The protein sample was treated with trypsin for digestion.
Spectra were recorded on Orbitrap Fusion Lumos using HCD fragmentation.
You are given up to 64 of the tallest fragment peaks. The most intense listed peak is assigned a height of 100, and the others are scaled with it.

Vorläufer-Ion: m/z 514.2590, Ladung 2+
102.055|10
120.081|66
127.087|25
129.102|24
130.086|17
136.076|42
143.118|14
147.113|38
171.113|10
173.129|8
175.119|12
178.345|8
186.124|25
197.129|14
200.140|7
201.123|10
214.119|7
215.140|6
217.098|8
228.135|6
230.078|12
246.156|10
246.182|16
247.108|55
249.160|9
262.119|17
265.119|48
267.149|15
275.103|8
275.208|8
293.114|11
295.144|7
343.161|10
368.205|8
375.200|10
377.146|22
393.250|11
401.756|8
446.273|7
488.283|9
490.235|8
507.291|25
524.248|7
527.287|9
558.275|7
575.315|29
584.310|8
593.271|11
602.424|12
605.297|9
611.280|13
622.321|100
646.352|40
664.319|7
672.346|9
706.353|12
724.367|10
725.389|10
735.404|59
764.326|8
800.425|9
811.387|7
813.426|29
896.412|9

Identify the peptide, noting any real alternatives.
EYIDNFVK
Estimated confidence: near certain
Runners-up: none found

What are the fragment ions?
a(1)+ = 102.055, imm F = 120.081, y(1)-H2O+ = 129.102, y(1)-NH3+ = 130.086, imm Y = 136.076, y(1)+ = 147.113, int. DN = 230.078, y(2)+ = 246.182, int. NF = 262.119, a(2)+ = 265.119, b(2)-H2O+ = 275.103, b(2)+ = 293.114, int. IDN = 343.161, y(6)++ = 368.205, int. DNF = 377.146, y(3)+ = 393.250, y(4)+ = 507.291, y(5)-NH3+ = 605.297, y(5)+ = 622.321, y(6)+ = 735.404, b(6)-H2O+ = 764.326

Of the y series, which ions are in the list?
y1, y2, y3, y4, y5 and y6.

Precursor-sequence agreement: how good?
theoretical_mz=514.2584; error=+1.2 ppm.